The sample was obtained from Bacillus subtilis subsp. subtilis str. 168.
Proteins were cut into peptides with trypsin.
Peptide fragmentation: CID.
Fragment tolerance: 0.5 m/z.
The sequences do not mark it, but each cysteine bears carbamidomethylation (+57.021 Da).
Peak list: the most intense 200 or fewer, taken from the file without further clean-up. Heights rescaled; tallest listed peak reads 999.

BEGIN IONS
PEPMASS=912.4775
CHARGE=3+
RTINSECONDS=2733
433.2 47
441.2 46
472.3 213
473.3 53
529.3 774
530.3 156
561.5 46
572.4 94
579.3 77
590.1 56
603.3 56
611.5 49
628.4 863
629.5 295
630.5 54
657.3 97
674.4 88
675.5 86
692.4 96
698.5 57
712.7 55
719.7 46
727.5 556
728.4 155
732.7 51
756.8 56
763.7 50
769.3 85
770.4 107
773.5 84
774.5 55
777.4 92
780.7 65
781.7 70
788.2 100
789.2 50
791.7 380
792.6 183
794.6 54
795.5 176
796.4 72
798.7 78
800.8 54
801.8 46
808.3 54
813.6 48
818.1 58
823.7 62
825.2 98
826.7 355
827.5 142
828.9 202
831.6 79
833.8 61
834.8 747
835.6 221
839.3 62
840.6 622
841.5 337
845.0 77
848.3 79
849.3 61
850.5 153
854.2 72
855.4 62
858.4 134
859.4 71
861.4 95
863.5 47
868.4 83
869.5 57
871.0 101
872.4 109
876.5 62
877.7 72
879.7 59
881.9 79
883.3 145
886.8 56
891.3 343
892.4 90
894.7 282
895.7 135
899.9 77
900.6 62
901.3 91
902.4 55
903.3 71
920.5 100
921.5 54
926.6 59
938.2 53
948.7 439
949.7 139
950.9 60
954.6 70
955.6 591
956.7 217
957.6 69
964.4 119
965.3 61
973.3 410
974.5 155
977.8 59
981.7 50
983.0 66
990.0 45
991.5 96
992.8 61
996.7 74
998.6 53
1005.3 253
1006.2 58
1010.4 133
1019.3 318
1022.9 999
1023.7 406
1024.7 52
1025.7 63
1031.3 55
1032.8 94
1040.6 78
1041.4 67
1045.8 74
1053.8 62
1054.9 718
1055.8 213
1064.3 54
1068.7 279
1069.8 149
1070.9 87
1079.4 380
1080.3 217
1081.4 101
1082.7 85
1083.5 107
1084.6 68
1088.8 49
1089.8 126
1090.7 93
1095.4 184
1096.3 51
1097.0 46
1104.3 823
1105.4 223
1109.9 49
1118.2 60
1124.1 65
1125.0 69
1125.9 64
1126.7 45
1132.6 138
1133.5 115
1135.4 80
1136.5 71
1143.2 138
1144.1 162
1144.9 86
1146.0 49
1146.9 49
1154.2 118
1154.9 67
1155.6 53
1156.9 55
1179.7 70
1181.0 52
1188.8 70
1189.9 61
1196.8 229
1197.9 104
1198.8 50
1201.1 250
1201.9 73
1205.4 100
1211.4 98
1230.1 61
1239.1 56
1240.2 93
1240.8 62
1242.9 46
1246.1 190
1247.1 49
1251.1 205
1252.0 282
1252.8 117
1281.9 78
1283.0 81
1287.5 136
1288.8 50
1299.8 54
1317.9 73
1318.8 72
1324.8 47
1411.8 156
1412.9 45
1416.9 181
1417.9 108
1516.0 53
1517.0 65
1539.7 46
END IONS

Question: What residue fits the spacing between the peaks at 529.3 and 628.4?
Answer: Peak-to-peak difference 99.1; matches valine (V), residue mass 99.1.

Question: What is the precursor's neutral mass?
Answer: The value is 2734.411 Da, the product of (m/z − 1.00728) and 3.

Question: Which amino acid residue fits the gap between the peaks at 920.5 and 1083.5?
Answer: The step is 163.0; tyrosine (Y) has residue mass 163.1 and matches it.

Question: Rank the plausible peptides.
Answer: YATDQIVEYAKEKQIDLVVGPEAR (confidence 99%)

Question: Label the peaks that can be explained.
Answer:
- 472.3: y4+
- 473.3: y4+ 13C
- 529.3: y5+
- 530.3: y5+ 13C
- 579.3: b5+
- 628.4: y6+
- 629.5: y6+ 13C
- 674.4: b6-H2O+
- 692.4: b6+
- 727.5: y7+
- 728.4: y7+ 13C
- 770.4: b13++
- 791.7: y14++
- 834.8: b14++ or y22+++
- 840.6: y8+
- 841.5: y8+ 13C
- 891.3: b15++
- 920.5: b8+
- 921.5: b8+ 13C
- 948.7: b16++
- 955.6: y9+
- 956.7: y9+ 13C
- 973.3: y17++
- 1005.3: b17++
- 1022.9: y18++
- 1054.9: b18++
- 1068.7: y10+
- 1069.8: y10+ 13C
- 1079.4: y19++
- 1083.5: b9+
- 1084.6: b9+ 13C
- 1104.3: b19++
- 1132.6: b20++
- 1143.2: y20++
- 1196.8: y11+
- 1197.9: y11+ 13C
- 1251.1: y22++
- 1324.8: y12+
- 1411.8: b12+
- 1412.9: b12+ 13C